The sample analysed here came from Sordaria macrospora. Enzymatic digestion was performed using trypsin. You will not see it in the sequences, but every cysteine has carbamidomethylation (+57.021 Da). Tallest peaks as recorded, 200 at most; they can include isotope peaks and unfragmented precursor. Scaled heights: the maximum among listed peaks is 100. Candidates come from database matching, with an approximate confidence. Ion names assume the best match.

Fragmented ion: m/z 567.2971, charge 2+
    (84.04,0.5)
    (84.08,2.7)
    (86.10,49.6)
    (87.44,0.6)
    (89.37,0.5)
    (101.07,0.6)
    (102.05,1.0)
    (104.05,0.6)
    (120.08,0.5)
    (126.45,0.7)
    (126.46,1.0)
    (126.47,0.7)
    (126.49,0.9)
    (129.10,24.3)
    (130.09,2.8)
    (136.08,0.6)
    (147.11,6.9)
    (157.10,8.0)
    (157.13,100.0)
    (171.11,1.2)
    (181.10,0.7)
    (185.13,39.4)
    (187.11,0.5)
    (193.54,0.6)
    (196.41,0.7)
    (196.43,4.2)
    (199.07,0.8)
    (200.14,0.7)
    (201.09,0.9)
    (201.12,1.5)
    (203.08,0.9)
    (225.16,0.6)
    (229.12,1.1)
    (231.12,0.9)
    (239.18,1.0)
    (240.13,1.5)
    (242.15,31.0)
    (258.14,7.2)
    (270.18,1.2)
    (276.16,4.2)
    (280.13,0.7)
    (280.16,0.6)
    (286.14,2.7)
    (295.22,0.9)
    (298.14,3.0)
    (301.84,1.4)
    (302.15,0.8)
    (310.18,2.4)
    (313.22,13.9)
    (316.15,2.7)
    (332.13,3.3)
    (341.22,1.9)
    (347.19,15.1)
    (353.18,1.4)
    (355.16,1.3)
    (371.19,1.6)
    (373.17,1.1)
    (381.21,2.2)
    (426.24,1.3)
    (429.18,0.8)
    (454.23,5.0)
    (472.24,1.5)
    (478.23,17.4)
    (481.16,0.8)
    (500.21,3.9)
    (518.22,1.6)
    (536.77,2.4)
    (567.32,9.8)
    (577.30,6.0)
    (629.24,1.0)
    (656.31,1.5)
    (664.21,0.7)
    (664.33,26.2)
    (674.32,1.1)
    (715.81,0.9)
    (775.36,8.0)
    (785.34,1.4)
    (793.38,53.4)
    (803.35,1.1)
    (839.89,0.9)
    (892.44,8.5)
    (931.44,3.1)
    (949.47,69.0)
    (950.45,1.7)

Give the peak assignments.
147.11 is y(1) | 276.16 is y(2) | 347.19 is y(3) | 478.23 is y(4) | 577.30 is y(5) | 664.33 is y(6) | 793.38 is y(7) | 892.44 is y(8) | 949.47 is y(9) | 185.13 is b(2) | 242.15 is b(3) | 341.22 is b(4) | 129.10 is y(1)-H2O | 130.09 is y(1)-NH3 | 258.14 is y(2)-H2O | 775.36 is y(7)-H2O | 157.13 is a(2) | 313.22 is a(4) | 157.10 is internal GV | 171.11 is internal LG | 187.11 is internal SV | 201.09 is internal AE | 201.12 is internal VE-CO | 203.08 is internal MA | 229.12 is internal VE | 231.12 is internal VM | 270.18 is internal LGV | 286.14 is internal GVE | 298.14 is internal VES-H2O | 316.15 is internal VES | 332.13 is internal MAE | 373.17 is internal GVES | 84.04 is imm(E-H2O) | 84.08 is imm(K-NH3) | 86.10 is imm(L/I) | 102.05 is imm(E) | 104.05 is imm(M)

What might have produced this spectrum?
ALGVESVMAEK
Confidence: 99%